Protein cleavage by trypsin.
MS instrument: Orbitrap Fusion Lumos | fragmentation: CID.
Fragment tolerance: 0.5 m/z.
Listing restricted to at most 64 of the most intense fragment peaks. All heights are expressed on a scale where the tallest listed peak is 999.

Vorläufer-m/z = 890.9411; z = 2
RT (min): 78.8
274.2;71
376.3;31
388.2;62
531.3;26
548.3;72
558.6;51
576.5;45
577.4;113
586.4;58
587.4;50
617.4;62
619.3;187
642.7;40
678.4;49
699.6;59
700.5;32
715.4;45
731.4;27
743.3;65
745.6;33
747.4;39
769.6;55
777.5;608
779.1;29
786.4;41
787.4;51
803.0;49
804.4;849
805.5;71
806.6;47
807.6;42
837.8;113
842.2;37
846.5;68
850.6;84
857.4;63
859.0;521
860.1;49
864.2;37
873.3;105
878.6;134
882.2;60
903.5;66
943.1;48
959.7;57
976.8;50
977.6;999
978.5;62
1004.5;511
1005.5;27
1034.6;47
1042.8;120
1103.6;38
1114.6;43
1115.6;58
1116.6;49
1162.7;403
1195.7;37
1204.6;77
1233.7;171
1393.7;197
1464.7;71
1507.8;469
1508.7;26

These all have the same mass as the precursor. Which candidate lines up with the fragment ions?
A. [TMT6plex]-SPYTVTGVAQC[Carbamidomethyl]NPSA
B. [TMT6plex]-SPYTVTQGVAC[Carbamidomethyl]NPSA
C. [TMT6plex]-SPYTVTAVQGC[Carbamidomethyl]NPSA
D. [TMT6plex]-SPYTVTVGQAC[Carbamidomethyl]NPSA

Option: D; peptide: [TMT6plex]-SPYTVTVGQAC[Carbamidomethyl]NPSA. Matching b and y ions: 18 for A, 17 for B, 15 for C and 21 for D.

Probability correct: 99%
What each peak is:
274.2: y3
388.2: y4
548.3: y5
619.3: y6
747.4: y7
804.4: y8
903.5: y9
1004.5: y10
1103.6: y11
1204.6: y12
1464.7: y14
577.4: b3
678.4: b4
777.5: b5
878.6: b6
977.6: b7
1034.6: b8
1162.7: b9
1233.7: b10
1393.7: b11
1507.8: b12
531.3: y5-17
786.4: y8-18
787.4: y8-17
959.7: b7-18
850.6: a6
882.2: p-18^2+
805.5: y8 isotope
978.5: b7 isotope
1005.5: y10 isotope
1508.7: b12 isotope